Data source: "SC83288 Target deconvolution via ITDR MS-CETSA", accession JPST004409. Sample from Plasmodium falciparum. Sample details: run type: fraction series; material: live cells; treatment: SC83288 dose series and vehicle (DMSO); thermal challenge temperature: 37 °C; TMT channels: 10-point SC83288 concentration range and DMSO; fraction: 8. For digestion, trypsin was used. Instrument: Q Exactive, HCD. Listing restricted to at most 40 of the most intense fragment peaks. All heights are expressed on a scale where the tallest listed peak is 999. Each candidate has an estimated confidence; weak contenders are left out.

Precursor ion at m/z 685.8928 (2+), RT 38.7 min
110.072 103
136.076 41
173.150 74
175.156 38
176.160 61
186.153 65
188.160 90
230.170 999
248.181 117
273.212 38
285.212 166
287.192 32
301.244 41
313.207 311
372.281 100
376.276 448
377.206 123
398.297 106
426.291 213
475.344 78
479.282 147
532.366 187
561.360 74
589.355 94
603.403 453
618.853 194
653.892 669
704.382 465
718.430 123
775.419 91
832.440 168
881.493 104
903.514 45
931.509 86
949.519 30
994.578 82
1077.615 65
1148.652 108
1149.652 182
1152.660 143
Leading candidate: [TMT6plex]-M[Oxidation]LYDAGVK[TMT6plex]
Probability: 99%
Mods: a TMT 6/10/11-plex tag on the N-terminus, oxidation on M1 and a TMT 6/10/11-plex tag on K8
Molecular formula: C56[13C]8H105N11[15N]2O17S
Calculated monoisotopic mass: 1369.7681 Da
Share of listed intensity explained: 65%
Cleavages seen: 7 of 7
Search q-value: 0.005
Protein: Adenosine deaminase (ADA, Q8IJA9)
Order taken from the database: none
Peak labels:
110.072 103 unassigned
136.076 41 imm(Y)
173.150 74 unassigned
175.156 38 unassigned
176.160 61 unassigned
186.153 65 unassigned
188.160 90 unassigned
230.170 999 whole tag
248.181 117 unassigned
273.212 38 unassigned
285.212 166 unassigned
287.192 32 unassigned
301.244 41 unassigned
313.207 311 unassigned
372.281 100 unassigned
376.276 448 y1
377.206 123 b1
398.297 106 unassigned
426.291 213 b2-CH4SO
475.344 78 y2
479.282 147 unassigned
532.366 187 y3
561.360 74 unassigned
589.355 94 b3-CH4SO
603.403 453 y4
618.853 194 unassigned
653.892 669 precursor-CH4SO^2
704.382 465 b4-CH4SO
718.430 123 y5
775.419 91 b5-CH4SO
832.440 168 b6-CH4SO
881.493 104 y6
903.514 45 unassigned
931.509 86 b7-CH4SO
949.519 30 unassigned
994.578 82 y7
1077.615 65 unassigned
1148.652 108 unassigned
1149.652 182 unassigned
1152.660 143 unassigned